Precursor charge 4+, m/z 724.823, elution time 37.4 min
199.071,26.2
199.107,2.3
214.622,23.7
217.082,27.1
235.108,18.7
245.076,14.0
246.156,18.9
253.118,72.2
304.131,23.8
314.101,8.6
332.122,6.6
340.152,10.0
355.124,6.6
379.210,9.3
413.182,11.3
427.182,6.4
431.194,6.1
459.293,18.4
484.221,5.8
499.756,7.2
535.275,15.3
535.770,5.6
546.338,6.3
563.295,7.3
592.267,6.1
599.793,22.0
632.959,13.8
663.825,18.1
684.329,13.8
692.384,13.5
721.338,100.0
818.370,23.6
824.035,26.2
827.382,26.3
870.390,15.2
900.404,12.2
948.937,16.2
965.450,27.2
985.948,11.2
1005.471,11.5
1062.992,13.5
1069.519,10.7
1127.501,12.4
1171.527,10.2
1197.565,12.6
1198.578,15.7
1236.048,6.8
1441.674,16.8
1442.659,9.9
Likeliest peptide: KQQQEREAAEQDPDKDIDESESSSF (near certain, 99%)
Mods: none; Monoisotopic mass: 2895.2642 Da; Matched intensity: 64%; Cleavages seen: 13 of 24; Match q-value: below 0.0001; Species: Mus musculus
Marked peaks: 721.338 b12 2+, 253.118 y2, 217.082 int ES, 827.382 b14 2+, 824.035 b21 3+, 199.071 int ES-H2O, 818.370 b14-H2O 2+, 599.793 b10 2+, 235.108 y2-H2O, 663.825 b11 2+, 1441.674 b12, 948.937 b16 2+, 1198.578 b10, 535.275 b9 2+, 245.076 int DE, 632.959 b16 3+, 1062.992 b18 2+, 1127.501 b19 2+, 1005.471 b17 2+, 1069.519 b9, 340.152 y3, 499.756 b8 2+, 427.182 y4

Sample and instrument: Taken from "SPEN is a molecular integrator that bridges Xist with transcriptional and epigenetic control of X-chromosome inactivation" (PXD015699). The material is from Mus musculus. The sample: material: nuclear extract; extract: GFP-trap immunoprecipitate. The sample was digested using trypsin. Spectra were acquired by HCD fragmentation; the instrument was Q Exactive HF-X.